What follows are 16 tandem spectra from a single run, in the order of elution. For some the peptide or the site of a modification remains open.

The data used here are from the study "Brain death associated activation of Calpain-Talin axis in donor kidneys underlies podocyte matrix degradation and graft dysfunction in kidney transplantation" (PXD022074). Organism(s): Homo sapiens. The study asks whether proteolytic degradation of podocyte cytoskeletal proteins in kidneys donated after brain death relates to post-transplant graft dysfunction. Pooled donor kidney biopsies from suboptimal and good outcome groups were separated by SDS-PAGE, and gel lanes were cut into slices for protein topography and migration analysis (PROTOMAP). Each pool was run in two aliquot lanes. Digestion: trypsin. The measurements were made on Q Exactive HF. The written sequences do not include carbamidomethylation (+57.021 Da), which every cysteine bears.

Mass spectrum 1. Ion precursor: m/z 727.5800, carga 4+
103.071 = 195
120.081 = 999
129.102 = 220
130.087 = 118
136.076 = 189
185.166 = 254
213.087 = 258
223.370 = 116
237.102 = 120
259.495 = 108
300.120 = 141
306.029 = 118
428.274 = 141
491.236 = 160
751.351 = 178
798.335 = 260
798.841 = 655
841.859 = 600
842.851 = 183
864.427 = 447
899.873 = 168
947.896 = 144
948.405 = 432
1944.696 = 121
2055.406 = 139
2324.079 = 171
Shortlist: {"QHPQPYIFPDSPGGTSYERYDCYK as its M+2 isotope": "90%"}
Calculated mass: 2904.2813 Da; Neutral mass: 2906.291 Da (M+2 peak)
Fragment annotation: 120.081 is immonium F, 129.102 is y(1)-H2O, 130.087 is y(1)-NH3, 136.076 is immonium Y, 213.087 is internal-PD, 300.120 is internal-PDS, 491.236 is b(4), 751.351 is b(6), 798.335 is y(13)++, 798.841 is y(13)++ isotope, 841.859 is y(14)++, 864.427 is b(7), 947.896 is y(16)++, 948.405 is y(16)++ isotope

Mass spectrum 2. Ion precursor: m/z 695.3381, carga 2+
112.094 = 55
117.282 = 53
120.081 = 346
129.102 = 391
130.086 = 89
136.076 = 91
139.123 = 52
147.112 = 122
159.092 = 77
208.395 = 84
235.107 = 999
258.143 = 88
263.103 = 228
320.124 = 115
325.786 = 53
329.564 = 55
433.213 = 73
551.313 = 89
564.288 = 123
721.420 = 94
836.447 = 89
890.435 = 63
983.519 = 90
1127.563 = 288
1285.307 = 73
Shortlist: {"DFGSFDK[Acetyl]FKEK": "80%", "DFGSFDKFK[Acetyl]EK": "10%"}
Too few site-determining ions to place the modification firmly.
Neutral mass: 1388.662 Da
Fragment annotation for the leading candidate: 120.081 is immonium F, 129.102 is y(1)-H2O, 130.086 is y(1)-NH3, 147.112 is y(1), 235.107 is a(2), 258.143 is y(2)-H2O, 263.103 is b(2), 320.124 is b(3), 551.313 is y(4), 564.288 is y(9)++, 721.420 is y(5), 836.447 is y(6), 983.519 is y(7), 1127.563 is y(9)

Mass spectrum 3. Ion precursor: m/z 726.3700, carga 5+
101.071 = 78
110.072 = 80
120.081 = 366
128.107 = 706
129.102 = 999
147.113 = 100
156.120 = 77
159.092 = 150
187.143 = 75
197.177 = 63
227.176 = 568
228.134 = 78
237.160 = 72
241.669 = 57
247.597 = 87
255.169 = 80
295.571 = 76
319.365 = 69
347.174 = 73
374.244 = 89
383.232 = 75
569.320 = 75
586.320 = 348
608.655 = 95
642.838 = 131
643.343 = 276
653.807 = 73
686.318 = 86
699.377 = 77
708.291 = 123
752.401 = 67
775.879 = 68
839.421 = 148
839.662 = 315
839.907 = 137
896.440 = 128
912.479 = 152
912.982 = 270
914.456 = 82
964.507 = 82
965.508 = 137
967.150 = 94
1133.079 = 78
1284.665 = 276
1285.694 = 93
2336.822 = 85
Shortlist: {"NIANPTAMLLSASNMLRHLNLEYHSSMIADAVK as its M+2 isotope": "20%", "NIANPTAMLLSASN[Deamidated]MLRHLNLEYHSSMIADAVK as its M+1 isotope": "20%", "NIAN[Deamidated]PTAMLLSASNMLRHLNLEYHSSMIADAVK as its M+1 isotope": "15%", "NIANPTAMLLSASNMLRHLN[Deamidated]LEYHSSMIADAVK as its M+1 isotope": "5%"}
The extra dalton could be deamidation or an isotope peak.
Neutral mass: 3626.814 Da (M+2 peak)
Fragment annotation for the leading candidate: 110.072 is immonium H, 129.102 is y(1)-H2O, 147.113 is y(1), 228.134 is b(2), 914.456 is y(16)++, 1284.665 is b(13)

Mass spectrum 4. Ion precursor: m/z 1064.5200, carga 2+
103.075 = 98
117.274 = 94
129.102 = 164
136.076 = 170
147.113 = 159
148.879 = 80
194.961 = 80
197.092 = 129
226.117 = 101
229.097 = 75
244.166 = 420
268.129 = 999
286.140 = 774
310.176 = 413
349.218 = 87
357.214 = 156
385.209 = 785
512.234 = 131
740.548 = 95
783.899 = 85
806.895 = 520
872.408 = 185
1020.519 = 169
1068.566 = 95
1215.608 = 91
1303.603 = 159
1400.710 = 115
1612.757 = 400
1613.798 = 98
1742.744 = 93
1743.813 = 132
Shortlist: {"[Acetyl]-ATAVMPDGQFKDISLSDYK": "90%"}
Calculated mass: 2127.0194 Da; Error: +2.8 ppm; Neutral mass: 2127.025 Da
Fragment annotation: 129.102 is y(1)-H2O, 136.076 is immonium Y, 147.113 is y(1), 197.092 is b(2)-H2O, 268.129 is b(3)-H2O, 286.140 is b(3), 310.176 is y(2), 357.214 is a(4), 385.209 is b(4), 512.234 is y(4), 806.895 is y(14)++, 872.408 is y(15)++, 1068.566 is y(9), 1215.608 is y(10), 1303.603 is b(12), 1400.710 is y(12), 1612.757 is y(14), 1743.813 is y(15)

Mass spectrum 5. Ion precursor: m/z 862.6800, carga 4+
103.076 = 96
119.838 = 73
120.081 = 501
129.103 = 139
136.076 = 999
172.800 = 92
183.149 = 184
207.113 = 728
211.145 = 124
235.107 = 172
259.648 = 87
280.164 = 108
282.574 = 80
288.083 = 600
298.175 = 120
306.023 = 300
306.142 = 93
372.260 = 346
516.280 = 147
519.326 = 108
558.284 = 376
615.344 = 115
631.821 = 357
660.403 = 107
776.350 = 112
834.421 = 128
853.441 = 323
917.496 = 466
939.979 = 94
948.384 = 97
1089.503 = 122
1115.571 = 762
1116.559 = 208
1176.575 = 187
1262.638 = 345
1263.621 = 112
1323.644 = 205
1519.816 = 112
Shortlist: {"YAGGTNDKGIGM[Oxidation]GMTVPISFAVFPNEDGSLQKK as its M+2 isotope": "30%", "YAGGTNDKGIGMGM[Oxidation]TVPISFAVFPNEDGSLQKK as its M+2 isotope": "30%"}
Too few site-determining ions to place the modification firmly.
Neutral mass: 3446.691 Da (M+2 peak)
Fragment annotation for the leading candidate: 120.081 is immonium F, 129.103 is y(1)-H2O, 136.076 is immonium Y, 183.149 is internal-PI-CO, 207.113 is a(2), 211.145 is internal-PI, 235.107 is b(2), 280.164 is internal-TVP-H2O, 298.175 is internal-TVP, 306.142 is internal-SFA, 516.280 is internal-PISFA, 558.284 is y(10)++, 631.821 is y(11)++, 660.403 is y(6), 776.350 is b(16)-H2O++, 1115.571 is y(10), 1262.638 is y(11)

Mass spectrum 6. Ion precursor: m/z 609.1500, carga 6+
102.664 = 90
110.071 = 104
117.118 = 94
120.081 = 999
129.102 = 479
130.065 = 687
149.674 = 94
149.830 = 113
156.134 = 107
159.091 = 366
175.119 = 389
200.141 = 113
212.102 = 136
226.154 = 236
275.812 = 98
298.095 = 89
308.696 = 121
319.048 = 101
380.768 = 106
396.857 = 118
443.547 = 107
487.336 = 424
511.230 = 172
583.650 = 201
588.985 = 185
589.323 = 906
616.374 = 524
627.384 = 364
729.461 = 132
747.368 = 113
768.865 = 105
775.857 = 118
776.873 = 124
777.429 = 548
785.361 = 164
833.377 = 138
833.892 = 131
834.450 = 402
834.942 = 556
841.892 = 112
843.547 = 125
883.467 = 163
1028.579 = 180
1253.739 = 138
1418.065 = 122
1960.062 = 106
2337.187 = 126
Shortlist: {"FNGGGHINHSIFWTNLSPN[Deamidated]GGGEPKGELLEAIKR as its M+2 isotope": "85%"}
Calculated mass: 3646.8281 Da; Neutral mass: 3648.856 Da (M+2 peak)
Fragment annotation: 110.071 is immonium H, 120.081 is immonium F, 159.091 is immonium W, 175.119 is y(1), 200.141 is y(3)-NH3++, 226.154 is internal-PK, 308.696 is y(5)++, 487.336 is y(4), 511.230 is b(10)++, 589.323 is y(17)+++, 616.374 is y(5), 627.384 is y(11)++, 729.461 is y(6), 775.857 is b(14)-H2O++, 777.429 is y(15)++, 833.377 is b(15)-NH3++, 834.942 is y(16)++, 841.892 is b(15)++, 883.467 is y(17)++, 1253.739 is y(11)

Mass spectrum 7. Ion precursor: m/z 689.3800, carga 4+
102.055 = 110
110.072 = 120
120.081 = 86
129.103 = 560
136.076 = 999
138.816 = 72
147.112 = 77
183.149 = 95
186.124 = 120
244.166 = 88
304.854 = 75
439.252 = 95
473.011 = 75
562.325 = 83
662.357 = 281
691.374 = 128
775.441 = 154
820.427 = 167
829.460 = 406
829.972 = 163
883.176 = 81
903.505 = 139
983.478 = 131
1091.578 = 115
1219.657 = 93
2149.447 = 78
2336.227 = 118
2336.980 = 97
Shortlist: {"RIQTYLQSTKPIIDLYEEMGKVK as its M+1 isotope": "90%"}
Calculated mass: 2752.4833 Da; Neutral mass: 2753.491 Da (M+1 peak)
Fragment annotation: 102.055 is immonium E, 129.103 is y(1)-H2O, 136.076 is immonium Y, 147.112 is y(1), 186.124 is internal-GK, 439.252 is internal-PIID, 562.325 is y(5), 662.357 is b(5), 691.374 is y(6), 775.441 is b(6), 820.427 is y(7), 829.460 is b(14)++, 903.505 is b(7), 983.478 is y(8), 1091.578 is b(9), 1219.657 is b(10)

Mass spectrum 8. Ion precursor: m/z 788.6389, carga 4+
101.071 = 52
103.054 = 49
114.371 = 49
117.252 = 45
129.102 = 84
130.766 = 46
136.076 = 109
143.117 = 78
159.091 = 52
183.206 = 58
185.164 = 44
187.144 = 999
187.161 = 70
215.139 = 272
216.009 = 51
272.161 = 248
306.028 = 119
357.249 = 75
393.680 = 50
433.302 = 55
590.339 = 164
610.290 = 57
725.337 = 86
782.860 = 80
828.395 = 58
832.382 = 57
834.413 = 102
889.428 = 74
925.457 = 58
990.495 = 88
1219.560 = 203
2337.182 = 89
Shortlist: {"TLGLYGKDQQEAALVDMVNDGVEDLR[Methyl]CK": "35%"}
Neutral mass: 3150.526 Da
Fragment annotation: 101.071 is immonium Q, 129.102 is y(1)-H2O, 136.076 is immonium Y, 187.144 is a(2), 215.139 is b(2), 272.161 is b(3), 590.339 is y(4), 610.290 is y(10)++, 725.337 is y(12)++, 782.860 is y(13)++, 832.382 is y(14)++, 834.413 is y(6), 990.495 is y(8), 1219.560 is y(10)

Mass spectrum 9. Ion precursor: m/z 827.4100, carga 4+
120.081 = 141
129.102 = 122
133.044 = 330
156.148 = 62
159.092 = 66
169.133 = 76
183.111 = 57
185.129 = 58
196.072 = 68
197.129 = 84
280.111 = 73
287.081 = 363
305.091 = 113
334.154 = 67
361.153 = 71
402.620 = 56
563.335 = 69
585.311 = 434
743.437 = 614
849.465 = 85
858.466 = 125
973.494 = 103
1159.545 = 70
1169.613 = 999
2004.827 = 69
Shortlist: {"GSCFWVAESEEKVVGMVGALPVDDPTLREK as its M+1 isotope": "60%"}
Neutral mass: 3305.611 Da (M+1 peak)
Fragment annotation: 120.081 is immonium F, 129.102 is y(1)-H2O, 133.044 is immonium C(cam), 159.092 is immonium W, 169.133 is internal-PV-CO, 185.129 is internal-AL, 197.129 is internal-PV, 287.081 is b(3)-H2O, 305.091 is b(3), 334.154 is internal-FW, 585.311 is y(10)++, 743.437 is y(6), 858.466 is y(7), 973.494 is y(8), 1169.613 is y(10)

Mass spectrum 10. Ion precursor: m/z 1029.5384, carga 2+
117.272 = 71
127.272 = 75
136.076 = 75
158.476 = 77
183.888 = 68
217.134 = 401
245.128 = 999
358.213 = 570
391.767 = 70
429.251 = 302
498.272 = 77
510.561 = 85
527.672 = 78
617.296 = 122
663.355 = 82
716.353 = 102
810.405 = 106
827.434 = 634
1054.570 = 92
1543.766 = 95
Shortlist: {"[Delta:H(2)C(2)]-AFLASPEYVNLPINGNGKQ": "40%"}
Neutral mass: 2057.062 Da
Fragment annotation: 136.076 is immonium Y, 217.134 is a(2), 245.128 is b(2), 358.213 is b(3), 429.251 is b(4), 498.272 is b(5)-H2O, 617.296 is y(6), 810.405 is y(8)-NH3, 827.434 is y(8), 1054.570 is y(10)

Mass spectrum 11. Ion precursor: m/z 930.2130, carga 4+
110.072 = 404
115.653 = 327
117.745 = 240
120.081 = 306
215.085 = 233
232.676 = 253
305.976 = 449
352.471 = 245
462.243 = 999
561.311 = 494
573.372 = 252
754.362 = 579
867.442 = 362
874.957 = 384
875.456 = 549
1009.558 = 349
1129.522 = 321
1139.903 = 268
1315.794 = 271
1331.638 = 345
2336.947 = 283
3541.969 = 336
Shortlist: {"[Delta:H(2)C(2)]-LGQHVPTLHPTSEELTIAGMTFTTFDLGGHEQAR": "35%"}
Neutral mass: 3716.823 Da
Fragment annotation: 110.072 is immonium H, 120.081 is immonium F, 462.243 is b(4), 561.311 is b(5), 754.362 is y(7), 867.442 is y(8), 874.957 is b(16)-H2O++, 875.456 is b(16)-NH3++, 1009.558 is b(9), 1129.522 is y(10), 1331.638 is y(12)

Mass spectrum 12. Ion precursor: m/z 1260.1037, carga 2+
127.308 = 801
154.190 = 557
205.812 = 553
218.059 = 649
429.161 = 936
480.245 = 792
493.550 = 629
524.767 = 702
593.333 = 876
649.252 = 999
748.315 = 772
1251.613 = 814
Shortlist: {"[Acetyl]-AAEDYGVIKTDMFQTVDLFEGK": "35%"}
Neutral mass: 2518.193 Da
Fragment annotation: 429.161 is b(4), 480.245 is y(4), 593.333 is y(5), 649.252 is b(6), 748.315 is b(7)

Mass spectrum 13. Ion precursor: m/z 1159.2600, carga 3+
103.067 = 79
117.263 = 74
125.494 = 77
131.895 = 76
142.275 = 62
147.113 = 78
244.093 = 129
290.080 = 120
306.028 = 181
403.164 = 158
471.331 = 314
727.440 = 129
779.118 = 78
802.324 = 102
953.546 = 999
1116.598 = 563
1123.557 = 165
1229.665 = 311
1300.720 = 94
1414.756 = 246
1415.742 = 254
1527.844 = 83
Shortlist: {"ENFQNWLKDGTVLCELINALYPEGQAPVKK as its M+1 isotope": "45%", "ENFQN[Deamidated]WLKDGTVLCELINALYPEGQAPVKK": "30%", "ENFQ[Deamidated]NWLKDGTVLCELINALYPEGQAPVKK": "10%", "EN[Deamidated]FQNWLKDGTVLCELINALYPEGQAPVKK": "5%"}
The extra dalton could be deamidation or an isotope peak.
Neutral mass: 3474.758 Da (M+1 peak)
Fragment annotation for the leading candidate: 147.113 is y(1), 244.093 is b(2), 290.080 is internal-CE, 403.164 is internal-LCE, 471.331 is y(4), 727.440 is y(7), 802.324 is b(6)-NH3, 953.546 is y(9), 1116.598 is y(10), 1123.557 is b(19)++, 1229.665 is y(11), 1300.720 is y(12), 1414.756 is y(13), 1527.844 is y(14)

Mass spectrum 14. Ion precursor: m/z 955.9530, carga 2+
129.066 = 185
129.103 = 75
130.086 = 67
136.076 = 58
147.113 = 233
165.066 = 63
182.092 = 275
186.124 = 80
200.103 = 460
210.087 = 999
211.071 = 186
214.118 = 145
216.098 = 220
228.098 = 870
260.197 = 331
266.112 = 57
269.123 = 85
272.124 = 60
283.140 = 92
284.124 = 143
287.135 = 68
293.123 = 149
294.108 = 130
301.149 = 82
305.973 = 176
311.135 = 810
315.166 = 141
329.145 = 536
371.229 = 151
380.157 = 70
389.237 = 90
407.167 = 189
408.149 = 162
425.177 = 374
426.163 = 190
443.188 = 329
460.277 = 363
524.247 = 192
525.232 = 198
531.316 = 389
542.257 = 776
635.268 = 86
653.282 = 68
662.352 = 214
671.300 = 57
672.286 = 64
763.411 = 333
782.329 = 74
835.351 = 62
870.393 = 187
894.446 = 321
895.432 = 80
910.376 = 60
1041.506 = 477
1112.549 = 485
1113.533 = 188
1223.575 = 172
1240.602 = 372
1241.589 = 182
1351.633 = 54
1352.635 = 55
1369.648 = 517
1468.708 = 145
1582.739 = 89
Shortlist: {"[Acetyl]-NATNVEQAFMTMAAEIK": "45%"}
Neutral mass: 1909.891 Da
Fragment annotation: 129.066 is a(1), 129.103 is y(1)-H2O, 130.086 is y(1)-NH3, 147.113 is y(1), 186.124 is internal-NV-CO, 200.103 is a(2), 210.087 is b(2)-H2O, 211.071 is b(2)-NH3, 214.118 is internal-NV, 216.098 is internal-TN, 228.098 is b(2), 260.197 is y(2), 269.123 is internal-ATN-H2O, 272.124 is internal-AAE, 287.135 is internal-ATN, 301.149 is a(3), 311.135 is b(3)-H2O, 315.166 is internal-TNV, 329.145 is b(3), 371.229 is y(3)-H2O, 389.237 is y(3), 425.177 is b(4)-H2O, 426.163 is b(4)-NH3, 443.188 is b(4), 460.277 is y(4), 524.247 is b(5)-H2O, 525.232 is b(5)-NH3, 531.316 is y(5), 542.257 is b(5), 653.282 is b(6)-H2O, 662.352 is y(6), 671.300 is b(6), 763.411 is y(7), 782.329 is b(7)-NH3, 870.393 is b(8), 894.446 is y(8), 1041.506 is y(9), 1112.549 is y(10), 1223.575 is y(11)-NH3, 1240.602 is y(11), 1351.633 is y(12)-H2O, 1352.635 is y(12)-NH3, 1369.648 is y(12), 1468.708 is y(13)

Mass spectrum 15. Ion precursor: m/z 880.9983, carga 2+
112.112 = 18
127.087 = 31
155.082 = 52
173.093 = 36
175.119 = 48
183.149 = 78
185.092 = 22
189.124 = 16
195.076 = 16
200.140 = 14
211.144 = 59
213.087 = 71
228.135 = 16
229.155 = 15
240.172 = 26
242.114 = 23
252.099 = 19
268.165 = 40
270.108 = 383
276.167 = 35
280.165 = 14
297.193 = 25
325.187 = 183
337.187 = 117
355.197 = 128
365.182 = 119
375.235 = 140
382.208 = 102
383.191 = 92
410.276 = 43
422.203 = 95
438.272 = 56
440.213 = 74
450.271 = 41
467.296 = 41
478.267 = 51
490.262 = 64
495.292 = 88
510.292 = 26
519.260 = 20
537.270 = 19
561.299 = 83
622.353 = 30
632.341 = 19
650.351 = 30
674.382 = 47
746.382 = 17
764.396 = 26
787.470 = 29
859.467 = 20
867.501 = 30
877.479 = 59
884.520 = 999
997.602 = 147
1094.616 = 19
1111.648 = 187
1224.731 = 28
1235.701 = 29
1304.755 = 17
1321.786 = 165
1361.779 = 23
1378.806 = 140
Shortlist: {"[Delta:H(2)C(2)]-EGGLGPLNIPLLADVTR": "80%"}
Neutral mass: 1759.982 Da
Fragment annotation: 127.087 is internal-GP-CO, 155.082 is internal-GP, 175.119 is y(1), 183.149 is internal-PL-CO, 185.092 is a(2), 195.076 is b(2)-H2O, 200.140 is internal-LN-CO, 211.144 is internal-PL, 213.087 is b(2), 228.135 is internal-LN, 242.114 is a(3), 252.099 is b(3)-H2O, 268.165 is internal-LGP, 270.108 is b(3), 276.167 is y(2), 325.187 is internal-PLN, 355.197 is a(4), 365.182 is b(4)-H2O, 375.235 is y(3), 382.208 is internal-GPLN, 383.191 is b(4), 422.203 is b(5)-H2O, 438.272 is internal-PLNI, 440.213 is b(5), 490.262 is y(4), 510.292 is internal-PLLAD, 519.260 is b(6)-H2O, 537.270 is b(6), 561.299 is y(5), 622.353 is a(7), 632.341 is b(7)-H2O, 650.351 is b(7), 674.382 is y(6), 746.382 is b(8)-H2O, 764.396 is b(8), 787.470 is y(7), 859.467 is b(9)-H2O, 867.501 is y(8)-NH3, 877.479 is b(9), 884.520 is y(8), 997.602 is y(9), 1094.616 is y(10)-NH3, 1111.648 is y(10), 1224.731 is y(11), 1304.755 is y(12)-NH3, 1321.786 is y(12), 1361.779 is y(13)-NH3, 1378.806 is y(13)

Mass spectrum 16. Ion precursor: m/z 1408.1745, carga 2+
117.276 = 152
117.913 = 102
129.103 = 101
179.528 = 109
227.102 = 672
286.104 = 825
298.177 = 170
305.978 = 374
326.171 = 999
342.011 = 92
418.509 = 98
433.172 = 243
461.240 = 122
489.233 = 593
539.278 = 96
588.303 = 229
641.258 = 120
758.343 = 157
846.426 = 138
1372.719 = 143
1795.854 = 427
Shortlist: unassigned
Neutral mass: 2814.334 Da